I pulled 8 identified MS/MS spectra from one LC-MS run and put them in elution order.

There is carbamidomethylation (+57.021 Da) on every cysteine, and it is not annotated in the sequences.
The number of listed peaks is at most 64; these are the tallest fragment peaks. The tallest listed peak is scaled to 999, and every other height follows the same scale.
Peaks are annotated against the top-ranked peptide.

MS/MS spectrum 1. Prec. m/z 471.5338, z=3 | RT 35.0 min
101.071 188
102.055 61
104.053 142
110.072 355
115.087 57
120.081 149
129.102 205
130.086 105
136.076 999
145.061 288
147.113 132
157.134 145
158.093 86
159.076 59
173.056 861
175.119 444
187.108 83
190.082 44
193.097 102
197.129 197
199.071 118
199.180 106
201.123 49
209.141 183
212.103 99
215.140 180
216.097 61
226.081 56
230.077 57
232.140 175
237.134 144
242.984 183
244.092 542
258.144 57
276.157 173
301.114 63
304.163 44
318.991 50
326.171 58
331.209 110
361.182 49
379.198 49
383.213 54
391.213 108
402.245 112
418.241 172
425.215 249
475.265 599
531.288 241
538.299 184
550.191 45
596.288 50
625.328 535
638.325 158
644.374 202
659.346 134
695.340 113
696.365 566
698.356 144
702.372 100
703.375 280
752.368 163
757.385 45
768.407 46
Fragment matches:
| m/z | ion |
|---|---|
| 175.119 | y1 |
| 232.140 | y2 |
| 331.209 | y3 |
| 418.241 | y4 |
| 475.265 | y5 |
| 638.325 | y6 |
| 695.340 | y7 |
| 752.368 | y8 |
| 173.056 | b2 |
| 158.093 | y1-NH3 |
| 145.061 | a2 |
| 101.071 | imm. Q |
| 104.053 | imm. M |
| 136.076 | imm. Y |
Match: DGMDNQGGYGSVGR, high
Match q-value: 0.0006
Observed mass: 1411.580 Da
Stretches of unproven order: D1-G2, M3-Q6

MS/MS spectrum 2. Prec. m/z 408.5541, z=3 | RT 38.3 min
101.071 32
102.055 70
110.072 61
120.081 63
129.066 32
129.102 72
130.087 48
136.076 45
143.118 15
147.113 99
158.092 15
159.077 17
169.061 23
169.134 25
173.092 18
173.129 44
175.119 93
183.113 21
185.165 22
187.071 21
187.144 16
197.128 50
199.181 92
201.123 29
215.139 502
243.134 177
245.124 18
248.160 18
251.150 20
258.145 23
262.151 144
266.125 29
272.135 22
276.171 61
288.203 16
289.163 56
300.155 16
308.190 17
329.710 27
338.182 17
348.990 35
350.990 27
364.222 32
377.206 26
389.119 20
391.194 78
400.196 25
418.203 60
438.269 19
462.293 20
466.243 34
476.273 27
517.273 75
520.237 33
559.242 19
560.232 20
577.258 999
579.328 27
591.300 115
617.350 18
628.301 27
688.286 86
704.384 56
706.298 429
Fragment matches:
| m/z | ion |
|---|---|
| 175.119 | y1 |
| 289.163 | y2 |
| 418.203 | y3 |
| 517.273 | y4 |
| 201.123 | b2 |
| 338.182 | b3 |
| 466.243 | b4 |
| 579.328 | b5 |
| 158.092 | y1-NH3 |
| 272.135 | y2-NH3 |
| 400.196 | y3-H2O |
| 628.301 | y5-NH3 |
| 183.113 | b2-H2O |
| 173.129 | a2 |
| 101.071 | imm. Q |
| 102.055 | imm. E |
| 110.072 | imm. H |
Match: SLHQLQVENR, fairly high
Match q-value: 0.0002
Observed mass: 1222.640 Da
Stretches of unproven order: S1-L2

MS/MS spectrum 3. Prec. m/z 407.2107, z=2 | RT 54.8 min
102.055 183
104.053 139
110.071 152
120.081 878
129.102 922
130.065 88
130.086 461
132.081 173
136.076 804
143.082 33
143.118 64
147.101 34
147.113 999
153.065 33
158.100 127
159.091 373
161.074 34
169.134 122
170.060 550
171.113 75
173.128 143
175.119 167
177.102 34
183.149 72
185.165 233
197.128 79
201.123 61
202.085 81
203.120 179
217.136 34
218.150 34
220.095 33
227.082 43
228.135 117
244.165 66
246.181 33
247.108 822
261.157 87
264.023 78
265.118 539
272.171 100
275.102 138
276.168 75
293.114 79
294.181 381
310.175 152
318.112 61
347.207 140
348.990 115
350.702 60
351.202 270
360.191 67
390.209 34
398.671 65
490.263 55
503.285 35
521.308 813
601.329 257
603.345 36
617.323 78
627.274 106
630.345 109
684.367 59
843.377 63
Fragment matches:
| m/z | ion |
|---|---|
| 147.113 | y1 |
| 294.181 | y2 |
| 351.202 | y3 |
| 521.308 | y5 |
| 261.157 | y5²⁺ |
| 684.367 | y6 |
| 293.114 | b2 |
| 129.102 | y1-H2O |
| 130.086 | y1-NH3 |
| 276.168 | y2-H2O |
| 275.102 | b2-H2O |
| 102.055 | a1 |
| 265.118 | a2 |
| 143.118 | internal-IG-CO |
| 171.113 | internal-IG |
| 228.135 | internal-IGG |
| 120.081 | imm. F |
| 136.076 | imm. Y |
Match: EYIGGFK, fairly high
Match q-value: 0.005
Observed mass: 812.407 Da
Stretches of unproven order: I3-G4

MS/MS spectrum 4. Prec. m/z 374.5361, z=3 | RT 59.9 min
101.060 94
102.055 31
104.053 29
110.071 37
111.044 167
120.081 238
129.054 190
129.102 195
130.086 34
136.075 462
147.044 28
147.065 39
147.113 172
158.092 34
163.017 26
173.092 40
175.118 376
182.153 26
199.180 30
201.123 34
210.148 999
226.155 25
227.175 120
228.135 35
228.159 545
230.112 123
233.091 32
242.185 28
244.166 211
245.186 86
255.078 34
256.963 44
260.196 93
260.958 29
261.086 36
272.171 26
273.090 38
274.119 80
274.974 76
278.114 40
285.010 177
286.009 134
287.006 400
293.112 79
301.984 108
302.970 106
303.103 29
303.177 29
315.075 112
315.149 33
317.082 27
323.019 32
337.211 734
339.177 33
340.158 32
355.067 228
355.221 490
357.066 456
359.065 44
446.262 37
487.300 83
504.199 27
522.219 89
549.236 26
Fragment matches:
| m/z | ion |
|---|---|
| 175.118 | y1 |
| 303.177 | y2 |
| 487.300 | y4 |
| 230.112 | b2 |
| 522.219 | b4 |
| 158.092 | y1-NH3 |
| 102.055 | imm. E |
| 136.075 | imm. Y |
Match: TQYELIAQR, fairly high
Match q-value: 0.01
Observed mass: 1120.586 Da
Stretches of unproven order: T1-Q2, Y3-E4, I6-A7

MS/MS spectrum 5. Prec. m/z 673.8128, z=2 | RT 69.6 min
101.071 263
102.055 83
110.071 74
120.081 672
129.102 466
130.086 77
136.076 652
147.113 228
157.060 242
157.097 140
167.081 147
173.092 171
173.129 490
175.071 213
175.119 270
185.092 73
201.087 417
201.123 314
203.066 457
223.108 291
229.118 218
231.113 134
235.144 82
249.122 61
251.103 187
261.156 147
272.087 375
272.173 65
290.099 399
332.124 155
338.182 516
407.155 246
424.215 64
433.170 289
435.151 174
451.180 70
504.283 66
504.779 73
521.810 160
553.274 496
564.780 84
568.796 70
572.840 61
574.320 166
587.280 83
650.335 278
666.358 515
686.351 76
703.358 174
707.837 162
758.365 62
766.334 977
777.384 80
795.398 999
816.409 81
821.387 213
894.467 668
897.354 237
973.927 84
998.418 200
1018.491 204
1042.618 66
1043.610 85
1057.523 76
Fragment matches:
| m/z | ion |
|---|---|
| 175.119 | y1 |
| 338.182 | y2 |
| 553.274 | y4 |
| 666.358 | y5 |
| 795.398 | y6 |
| 894.467 | y7 |
| 1057.523 | y8 |
| 203.066 | b2 |
| 290.099 | b3 |
| 777.384 | y6-H2O |
| 272.087 | b3-H2O |
| 435.151 | b4-H2O |
| 175.071 | a2 |
| 101.071 | imm. Q |
| 102.055 | imm. E |
| 136.076 | imm. Y |
Match: SDSYVELSQYR, high
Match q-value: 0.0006
Observed mass: 1345.611 Da
Stretches of unproven order: S1-D2, S8-Q9

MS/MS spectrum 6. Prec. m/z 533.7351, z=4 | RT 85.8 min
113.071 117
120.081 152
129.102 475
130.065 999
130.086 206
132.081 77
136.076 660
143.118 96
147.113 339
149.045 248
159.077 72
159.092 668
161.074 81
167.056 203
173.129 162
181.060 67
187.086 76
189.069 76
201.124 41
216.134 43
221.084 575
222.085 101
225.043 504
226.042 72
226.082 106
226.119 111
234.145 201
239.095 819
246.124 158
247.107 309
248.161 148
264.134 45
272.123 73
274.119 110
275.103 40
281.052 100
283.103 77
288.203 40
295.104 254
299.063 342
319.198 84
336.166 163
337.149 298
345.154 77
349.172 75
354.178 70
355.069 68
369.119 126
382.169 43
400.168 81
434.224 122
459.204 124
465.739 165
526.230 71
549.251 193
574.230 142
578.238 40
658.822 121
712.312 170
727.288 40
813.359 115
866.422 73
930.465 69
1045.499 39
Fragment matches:
| m/z | ion |
|---|---|
| 147.113 | y1 |
| 248.161 | y2 |
| 319.198 | y3 |
| 434.224 | y4 |
| 549.251 | y5 |
| 712.312 | y6 |
| 813.359 | y7 |
| 129.102 | y1-H2O |
| 130.086 | y1-NH3 |
| 274.119 | b2-H2O |
| 275.103 | b2-NH3 |
| 345.154 | b3-H2O |
| 459.204 | b4-H2O |
| 574.230 | b5-H2O |
| 264.134 | a2 |
| 272.123 | internal-GVD |
| 136.076 | imm. Y |
| 159.092 | imm. W |
Match: QYANDNGVDGVWTYDDATK, fairly high
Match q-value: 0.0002
Observed mass: 2130.911 Da
Stretches of unproven order: Q1-W12

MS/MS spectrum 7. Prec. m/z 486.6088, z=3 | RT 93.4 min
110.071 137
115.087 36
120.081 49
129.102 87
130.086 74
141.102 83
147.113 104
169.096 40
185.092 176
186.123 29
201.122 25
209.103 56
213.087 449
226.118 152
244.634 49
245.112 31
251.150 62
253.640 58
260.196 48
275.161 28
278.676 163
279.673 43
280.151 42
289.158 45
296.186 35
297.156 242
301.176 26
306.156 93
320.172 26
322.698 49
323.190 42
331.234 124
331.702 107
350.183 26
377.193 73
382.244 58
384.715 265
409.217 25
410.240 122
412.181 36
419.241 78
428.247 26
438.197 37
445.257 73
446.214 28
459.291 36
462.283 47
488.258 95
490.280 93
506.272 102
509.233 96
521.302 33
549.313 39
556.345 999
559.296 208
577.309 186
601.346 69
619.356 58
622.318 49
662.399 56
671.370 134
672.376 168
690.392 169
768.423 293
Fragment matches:
| m/z | ion |
|---|---|
| 147.113 | y1 |
| 260.196 | y2 |
| 331.234 | y3 |
| 459.291 | y4 |
| 556.345 | y5 |
| 278.676 | y5²⁺ |
| 671.370 | y6 |
| 768.423 | y7 |
| 384.715 | y7²⁺ |
| 169.096 | b2 |
| 377.193 | b4 |
| 490.280 | b5 |
| 577.309 | b6 |
| 289.158 | b6²⁺ |
| 690.392 | b7 |
| 129.102 | y1-H2O |
| 130.086 | y1-NH3 |
| 559.296 | b6-H2O |
| 280.151 | b6-H2O²⁺ |
| 672.376 | b7-H2O |
| 141.102 | a2 |
| 462.283 | a5 |
| 549.313 | a6 |
| 662.399 | a7 |
| 185.092 | internal-PD-CO |
| 201.122 | internal-LS |
| 209.103 | internal-AH |
| 213.087 | internal-PD |
| 226.118 | internal-PQ |
| 251.150 | internal-HL |
| 297.156 | internal-PQA |
| 306.156 | internal-PAH |
| 409.217 | internal-AHLS |
| 410.240 | internal-PQAL |
| 412.181 | internal-DPQA |
| 419.241 | internal-PAHL |
| 438.197 | internal-PDPQ |
| 506.272 | internal-PAHLS |
| 509.233 | internal-PDPQA |
| 619.356 | internal-PAHLSL |
| 622.318 | internal-PDPQAL |
| 110.071 | imm. H |
Match: APAHLSLPDPQALK, high
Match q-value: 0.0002
Observed mass: 1456.805 Da
Stretches of unproven order: A1-P2, A3-H4

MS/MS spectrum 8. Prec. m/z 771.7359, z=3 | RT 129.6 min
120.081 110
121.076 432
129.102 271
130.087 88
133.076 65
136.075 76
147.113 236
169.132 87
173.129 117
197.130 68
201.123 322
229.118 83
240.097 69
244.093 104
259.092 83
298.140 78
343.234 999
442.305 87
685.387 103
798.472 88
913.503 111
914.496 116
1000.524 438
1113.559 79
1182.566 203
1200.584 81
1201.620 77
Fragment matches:
| m/z | ion |
|---|---|
| 147.113 | y1 |
| 343.234 | y3 |
| 442.305 | y4 |
| 685.387 | y6 |
| 798.472 | y7 |
| 913.503 | y8 |
| 1000.524 | y9 |
| 1113.559 | b10 |
| 1200.584 | b11 |
| 129.102 | y1-H2O |
| 130.087 | y1-NH3 |
| 1182.566 | b11-H2O |
| 169.132 | internal-VP-CO |
| 173.129 | internal-LS-CO |
| 197.130 | internal-VP |
| 201.123 | internal-LS |
| 229.118 | internal-LD |
| 244.093 | internal-NE |
Match: DKLDGNELDLSLSDLNEVPVK, fairly high
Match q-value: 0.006
Observed mass: 2312.186 Da
Stretches of unproven order: D1-L10, N16-E17, P19-V20

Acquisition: Species sampled: Homo sapiens. The study characterises the protein interaction partners of the p73 isoform DNp73beta. Saos-2 osteosarcoma cells were transduced with adenoviral vectors expressing DNp73beta, and co-immunoprecipitates were analysed by LC-MS/MS against control pull-downs, in two separate measurement batches. Sample details: strain: Saos-2; material: cells; extract: co-immunoprecipitate. Digestion protease: trypsin. Spectra were recorded on Q Exactive HF using HCD fragmentation.